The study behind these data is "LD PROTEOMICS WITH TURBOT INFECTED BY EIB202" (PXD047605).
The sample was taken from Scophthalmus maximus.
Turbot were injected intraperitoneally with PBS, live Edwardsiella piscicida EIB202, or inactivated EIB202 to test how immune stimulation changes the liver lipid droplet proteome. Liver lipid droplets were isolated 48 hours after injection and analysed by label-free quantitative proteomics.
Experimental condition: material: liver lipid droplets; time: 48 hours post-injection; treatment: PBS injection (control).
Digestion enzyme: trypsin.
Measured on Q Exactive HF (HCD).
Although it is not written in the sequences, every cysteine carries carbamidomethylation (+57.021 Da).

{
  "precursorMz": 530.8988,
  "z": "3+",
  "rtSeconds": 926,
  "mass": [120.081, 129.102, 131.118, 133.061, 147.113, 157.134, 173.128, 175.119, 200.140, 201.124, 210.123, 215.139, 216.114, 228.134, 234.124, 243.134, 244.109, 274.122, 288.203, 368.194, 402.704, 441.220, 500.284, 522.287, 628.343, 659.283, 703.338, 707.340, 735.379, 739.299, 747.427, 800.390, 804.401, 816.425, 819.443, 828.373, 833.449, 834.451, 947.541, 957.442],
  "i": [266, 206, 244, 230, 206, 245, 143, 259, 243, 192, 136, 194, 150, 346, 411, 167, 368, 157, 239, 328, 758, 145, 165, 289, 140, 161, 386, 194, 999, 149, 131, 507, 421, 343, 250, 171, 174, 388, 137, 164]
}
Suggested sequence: LCNDLM[+15.9949]NCLHER
Conf.: probable
Formula: C62H103N21O22S3; Calculated mass: 1589.6749 Da; Error: -0.2 ppm; Share of listed intensity explained: 10%; Measured neutral mass: 1589.675 Da; Order taken from the database: N3-M6, N7-L9, H10-E11
Peak labels: y1 175.12, b2 274.12, y3 441.22, y10++ 659.28, y11++ 739.30, y6 828.37